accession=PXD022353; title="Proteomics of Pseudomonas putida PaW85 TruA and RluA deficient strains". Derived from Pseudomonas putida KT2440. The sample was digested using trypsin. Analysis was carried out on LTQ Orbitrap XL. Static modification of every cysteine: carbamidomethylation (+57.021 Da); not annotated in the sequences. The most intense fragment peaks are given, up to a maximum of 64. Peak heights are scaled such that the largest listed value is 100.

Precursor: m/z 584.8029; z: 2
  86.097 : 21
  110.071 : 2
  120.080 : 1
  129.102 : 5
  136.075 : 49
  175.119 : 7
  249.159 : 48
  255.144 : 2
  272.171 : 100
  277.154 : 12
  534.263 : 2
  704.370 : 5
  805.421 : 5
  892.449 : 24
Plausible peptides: {"YLSTGLFDPR": 0.99}
Mods: none
Chemical formula: C54H81N13O16
Monoisotopic mass: 1167.5924 Da
Precursor error: -1.0 ppm
Cleavages seen: 6 of 9
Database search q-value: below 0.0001
Organism: Pseudomonas putida
Measured neutral mass: 1167.591 Da
Stretches of unproven order: Y1-L2, G5-L6, F7-D8
Explained peaks: {"86.097": "immonium L/I", "120.080": "immonium F", "136.075": "immonium Y", "175.119": "y(1)", "249.159": "a(2)", "255.144": "y(2)-NH3", "272.171": "y(2)", "277.154": "b(2)", "534.263": "y(4)", "704.370": "y(6)", "805.421": "y(7)", "892.449": "y(8)"}